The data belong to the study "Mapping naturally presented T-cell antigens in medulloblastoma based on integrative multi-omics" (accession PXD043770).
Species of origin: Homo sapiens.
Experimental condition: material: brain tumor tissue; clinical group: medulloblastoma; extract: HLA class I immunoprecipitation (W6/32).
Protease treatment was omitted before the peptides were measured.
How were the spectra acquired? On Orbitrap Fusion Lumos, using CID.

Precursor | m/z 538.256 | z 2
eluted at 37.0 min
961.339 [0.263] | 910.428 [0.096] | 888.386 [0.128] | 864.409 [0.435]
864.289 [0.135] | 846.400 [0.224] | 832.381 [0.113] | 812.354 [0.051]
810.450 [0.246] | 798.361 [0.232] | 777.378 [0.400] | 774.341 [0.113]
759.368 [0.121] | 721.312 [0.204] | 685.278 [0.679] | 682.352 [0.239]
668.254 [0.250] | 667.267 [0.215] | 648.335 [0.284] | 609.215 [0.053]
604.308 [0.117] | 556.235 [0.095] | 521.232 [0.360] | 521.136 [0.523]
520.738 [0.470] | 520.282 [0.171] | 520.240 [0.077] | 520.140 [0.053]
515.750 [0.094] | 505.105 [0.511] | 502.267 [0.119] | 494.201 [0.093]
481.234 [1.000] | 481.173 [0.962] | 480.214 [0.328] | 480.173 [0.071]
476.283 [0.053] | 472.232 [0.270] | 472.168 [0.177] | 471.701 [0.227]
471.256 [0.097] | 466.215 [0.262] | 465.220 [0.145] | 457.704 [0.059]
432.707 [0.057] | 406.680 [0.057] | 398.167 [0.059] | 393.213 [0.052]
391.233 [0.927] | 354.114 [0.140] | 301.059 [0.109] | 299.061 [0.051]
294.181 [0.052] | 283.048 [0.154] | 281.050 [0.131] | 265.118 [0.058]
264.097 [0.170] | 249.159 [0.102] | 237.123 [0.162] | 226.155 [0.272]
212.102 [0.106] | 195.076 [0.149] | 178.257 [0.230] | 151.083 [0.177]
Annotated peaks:
294.181  y2 +KF
391.233  y3 +P
648.335  y5 +QE
777.378  y6 +E
864.409  y7 +S
432.707  y7 2+
481.234  y8 2+ +P
212.102  b2 +NP
556.235  b5 +SEQ
685.278  b6 +E
910.428  b8 +PK
502.267  y4-H2O
759.368  y6-H2O
846.400  y7-H2O
472.232  y8-H2O 2+
195.076  b2-NH3
667.267  b6-H2O
668.254  b6-NH3
226.155  internal-PK
First choice: NPSEQEPKF
Assignment confidence: 99%
Other candidates: none found
Elemental formula: C47H70N12O17; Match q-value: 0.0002; From protein: SCY1-like protein 2 (SCYL2, Q6P3W7); Measured neutral mass: 1074.497 Da; Order taken from the database: none